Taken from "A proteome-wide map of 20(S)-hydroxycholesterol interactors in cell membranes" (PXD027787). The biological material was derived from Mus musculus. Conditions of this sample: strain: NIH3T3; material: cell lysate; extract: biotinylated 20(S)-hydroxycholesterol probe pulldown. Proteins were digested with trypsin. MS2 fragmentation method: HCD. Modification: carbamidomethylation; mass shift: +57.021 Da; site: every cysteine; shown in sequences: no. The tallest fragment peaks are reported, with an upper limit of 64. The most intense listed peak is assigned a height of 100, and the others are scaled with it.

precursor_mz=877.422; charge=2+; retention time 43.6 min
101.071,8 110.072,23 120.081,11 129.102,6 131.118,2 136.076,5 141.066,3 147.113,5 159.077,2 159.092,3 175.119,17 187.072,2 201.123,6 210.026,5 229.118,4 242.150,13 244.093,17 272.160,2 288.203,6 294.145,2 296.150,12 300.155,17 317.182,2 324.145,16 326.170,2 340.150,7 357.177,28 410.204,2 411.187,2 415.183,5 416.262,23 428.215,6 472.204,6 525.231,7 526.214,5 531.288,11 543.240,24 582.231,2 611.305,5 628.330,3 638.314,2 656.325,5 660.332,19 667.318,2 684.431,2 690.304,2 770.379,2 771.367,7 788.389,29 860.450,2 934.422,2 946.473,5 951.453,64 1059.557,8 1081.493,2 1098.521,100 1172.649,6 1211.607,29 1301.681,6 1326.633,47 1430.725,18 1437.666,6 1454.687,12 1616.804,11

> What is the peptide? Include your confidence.
ADIQDIFYQEDQIR
Match confidence: firm, 99%

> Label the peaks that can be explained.
  175.119 y1
  288.203 y2
  416.262 y3
  531.288 y4
  660.332 y5
  788.389 y6
  951.453 y7
  1098.521 y8
  1211.607 y9
  1326.633 y10
  1454.687 y11
  187.072 b2
  300.155 b3
  428.215 b4
  543.240 b5
  656.325 b6
  770.379 y6-H2O
  771.367 y6-NH3
  934.422 y7-NH3
  1081.493 y8-NH3
  1437.666 y11-NH3
  410.204 b4-H2O
  411.187 b4-NH3
  525.231 b5-H2O
  526.214 b5-NH3
  638.314 b6-H2O
  159.077 a2
  272.160 a3
  628.330 a6
  201.123 int. DI-CO
  229.118 int. DI
  242.150 int. IQ
  244.093 int. QD
  357.177 int. DIQ
  472.204 int. DIQD
  101.071 imm Q
  120.081 imm F
  136.076 imm Y

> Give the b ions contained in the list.
b2, b3, b4, b5 and b6.

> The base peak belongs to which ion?
The ion y8 accounts for m/z 1098.521: the last 8 residues (FYQEDQIR), charge 1+.

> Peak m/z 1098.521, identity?
The m/z 1098.521 peak is y8, meaning the last 8 residues (FYQEDQIR), charge 1+.